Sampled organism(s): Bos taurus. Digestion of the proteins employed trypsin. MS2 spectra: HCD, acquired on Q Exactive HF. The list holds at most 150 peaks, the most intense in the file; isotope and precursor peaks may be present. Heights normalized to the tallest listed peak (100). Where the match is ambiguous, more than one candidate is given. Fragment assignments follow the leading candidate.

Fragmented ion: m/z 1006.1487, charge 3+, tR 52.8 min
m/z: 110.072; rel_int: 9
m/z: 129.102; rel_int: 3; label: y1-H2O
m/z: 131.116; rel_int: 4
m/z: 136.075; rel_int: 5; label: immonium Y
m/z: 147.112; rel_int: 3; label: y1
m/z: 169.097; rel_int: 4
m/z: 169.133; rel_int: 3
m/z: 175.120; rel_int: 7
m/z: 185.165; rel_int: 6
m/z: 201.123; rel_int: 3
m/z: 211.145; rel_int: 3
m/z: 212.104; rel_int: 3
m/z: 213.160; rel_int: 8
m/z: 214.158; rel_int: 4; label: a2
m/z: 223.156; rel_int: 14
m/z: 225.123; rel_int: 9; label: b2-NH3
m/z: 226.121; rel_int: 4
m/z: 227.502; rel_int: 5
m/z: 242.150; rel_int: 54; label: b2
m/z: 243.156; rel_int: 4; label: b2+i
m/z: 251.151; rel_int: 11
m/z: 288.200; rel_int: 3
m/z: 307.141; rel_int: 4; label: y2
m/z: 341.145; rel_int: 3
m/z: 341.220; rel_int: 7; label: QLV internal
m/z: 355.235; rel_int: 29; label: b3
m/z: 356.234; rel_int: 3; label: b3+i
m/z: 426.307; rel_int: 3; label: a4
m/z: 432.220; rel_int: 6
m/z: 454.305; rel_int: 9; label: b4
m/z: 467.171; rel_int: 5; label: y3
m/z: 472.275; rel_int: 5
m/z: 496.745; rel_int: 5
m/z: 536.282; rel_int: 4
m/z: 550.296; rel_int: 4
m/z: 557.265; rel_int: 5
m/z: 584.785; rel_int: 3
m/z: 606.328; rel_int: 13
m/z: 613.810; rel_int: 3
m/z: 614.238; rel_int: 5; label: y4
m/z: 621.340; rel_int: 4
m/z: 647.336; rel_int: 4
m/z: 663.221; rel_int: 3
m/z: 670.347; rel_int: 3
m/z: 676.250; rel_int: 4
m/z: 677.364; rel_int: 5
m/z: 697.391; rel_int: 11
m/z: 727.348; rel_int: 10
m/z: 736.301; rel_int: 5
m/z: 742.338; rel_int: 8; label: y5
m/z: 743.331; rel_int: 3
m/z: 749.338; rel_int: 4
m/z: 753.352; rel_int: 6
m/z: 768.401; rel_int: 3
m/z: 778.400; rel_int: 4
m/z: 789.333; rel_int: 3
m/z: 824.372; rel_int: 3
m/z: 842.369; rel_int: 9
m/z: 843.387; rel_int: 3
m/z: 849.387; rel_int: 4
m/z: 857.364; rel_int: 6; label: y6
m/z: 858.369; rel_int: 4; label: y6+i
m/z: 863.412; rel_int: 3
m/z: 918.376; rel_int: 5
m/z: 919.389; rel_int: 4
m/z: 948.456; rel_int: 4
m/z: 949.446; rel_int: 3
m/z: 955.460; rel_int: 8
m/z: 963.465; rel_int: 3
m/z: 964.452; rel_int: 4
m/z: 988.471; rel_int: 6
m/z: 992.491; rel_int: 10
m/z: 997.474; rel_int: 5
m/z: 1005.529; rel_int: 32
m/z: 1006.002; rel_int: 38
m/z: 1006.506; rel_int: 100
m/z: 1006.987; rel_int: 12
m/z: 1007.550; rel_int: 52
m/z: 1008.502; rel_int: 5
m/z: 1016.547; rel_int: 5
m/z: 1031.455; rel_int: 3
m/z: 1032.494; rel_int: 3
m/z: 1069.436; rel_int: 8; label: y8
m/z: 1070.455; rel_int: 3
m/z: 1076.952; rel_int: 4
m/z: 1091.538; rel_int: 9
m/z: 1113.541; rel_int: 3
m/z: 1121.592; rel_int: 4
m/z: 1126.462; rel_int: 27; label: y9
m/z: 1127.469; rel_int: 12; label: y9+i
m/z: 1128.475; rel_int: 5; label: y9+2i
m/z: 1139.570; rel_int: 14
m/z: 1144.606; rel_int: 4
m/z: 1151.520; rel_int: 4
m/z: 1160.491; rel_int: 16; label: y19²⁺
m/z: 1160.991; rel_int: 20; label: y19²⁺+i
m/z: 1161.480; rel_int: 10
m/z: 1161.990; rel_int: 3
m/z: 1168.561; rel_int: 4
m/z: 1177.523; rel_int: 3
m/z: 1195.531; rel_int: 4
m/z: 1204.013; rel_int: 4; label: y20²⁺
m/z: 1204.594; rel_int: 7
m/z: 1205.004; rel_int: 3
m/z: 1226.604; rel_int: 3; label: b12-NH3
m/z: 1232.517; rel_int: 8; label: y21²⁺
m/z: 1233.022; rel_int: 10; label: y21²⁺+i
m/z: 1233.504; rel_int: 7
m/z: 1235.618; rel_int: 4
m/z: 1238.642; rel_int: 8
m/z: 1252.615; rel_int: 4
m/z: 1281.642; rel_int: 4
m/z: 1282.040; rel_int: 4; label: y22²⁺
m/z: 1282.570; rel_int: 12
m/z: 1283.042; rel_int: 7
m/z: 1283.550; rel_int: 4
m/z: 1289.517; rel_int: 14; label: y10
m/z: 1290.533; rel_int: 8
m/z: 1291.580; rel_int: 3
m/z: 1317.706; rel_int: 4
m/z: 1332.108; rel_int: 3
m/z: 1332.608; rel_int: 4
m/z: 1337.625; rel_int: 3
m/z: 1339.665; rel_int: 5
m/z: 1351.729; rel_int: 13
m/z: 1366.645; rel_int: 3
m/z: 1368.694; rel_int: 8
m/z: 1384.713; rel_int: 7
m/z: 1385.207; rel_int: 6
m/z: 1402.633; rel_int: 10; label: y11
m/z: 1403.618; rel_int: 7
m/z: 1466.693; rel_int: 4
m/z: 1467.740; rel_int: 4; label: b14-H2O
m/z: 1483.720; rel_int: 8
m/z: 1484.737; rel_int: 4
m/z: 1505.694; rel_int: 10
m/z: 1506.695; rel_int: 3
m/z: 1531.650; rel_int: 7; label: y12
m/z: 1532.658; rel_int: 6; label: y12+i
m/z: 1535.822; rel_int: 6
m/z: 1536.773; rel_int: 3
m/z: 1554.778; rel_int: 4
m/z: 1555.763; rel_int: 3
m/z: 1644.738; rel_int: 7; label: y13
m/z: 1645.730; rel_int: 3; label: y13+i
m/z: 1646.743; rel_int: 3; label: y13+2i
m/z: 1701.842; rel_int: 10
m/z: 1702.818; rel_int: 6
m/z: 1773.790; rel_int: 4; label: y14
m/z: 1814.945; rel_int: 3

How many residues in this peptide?
It has 26 residues.

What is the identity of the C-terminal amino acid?
That is lysine (K).

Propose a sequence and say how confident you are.
LQLVVGSPASC[Carbamidomethyl]MELELYGPDDKFC[Carbamidomethyl]C[Carbamidomethyl]K (probable, 90%)

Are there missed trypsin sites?
Cleavage did not occur after K22; the total is 1.